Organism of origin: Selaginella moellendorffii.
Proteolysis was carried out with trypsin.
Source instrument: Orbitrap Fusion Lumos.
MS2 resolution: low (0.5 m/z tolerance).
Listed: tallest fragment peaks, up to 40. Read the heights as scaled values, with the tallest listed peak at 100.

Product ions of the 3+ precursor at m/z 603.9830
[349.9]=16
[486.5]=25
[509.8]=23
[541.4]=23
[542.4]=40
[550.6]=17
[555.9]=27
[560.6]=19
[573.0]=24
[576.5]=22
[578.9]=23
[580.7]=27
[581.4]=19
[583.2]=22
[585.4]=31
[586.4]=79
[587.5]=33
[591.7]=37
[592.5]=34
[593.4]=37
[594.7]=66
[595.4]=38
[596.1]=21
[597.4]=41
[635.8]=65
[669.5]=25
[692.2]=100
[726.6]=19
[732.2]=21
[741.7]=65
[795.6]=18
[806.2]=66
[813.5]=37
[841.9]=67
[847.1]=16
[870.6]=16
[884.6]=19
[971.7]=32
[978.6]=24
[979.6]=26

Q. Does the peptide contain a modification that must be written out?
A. No, there is none to report.

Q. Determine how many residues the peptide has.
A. 18 residues long.

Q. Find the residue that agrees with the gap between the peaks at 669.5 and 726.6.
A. The peaks are 57.1 apart, matching glycine (G) with residue mass 57.0.

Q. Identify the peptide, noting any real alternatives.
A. KAGAEVIGISADTPESHK (0.99)

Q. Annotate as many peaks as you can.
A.
349.9  y6++
486.5  y9++
597.4  y5
669.5  b7
726.6  b8
806.2  y16++
813.5  y7
841.9  y17++
884.6  y8
971.7  y9
979.6  b11-H2O

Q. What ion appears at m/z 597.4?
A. The ion y5 accounts for m/z 597.4: the last 5 residues (PESHK), charge 1+.

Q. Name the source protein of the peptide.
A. thioredoxin-dependent peroxiredoxin (SELMODRAFT_105456, D8RQ35), residues 62 to 79.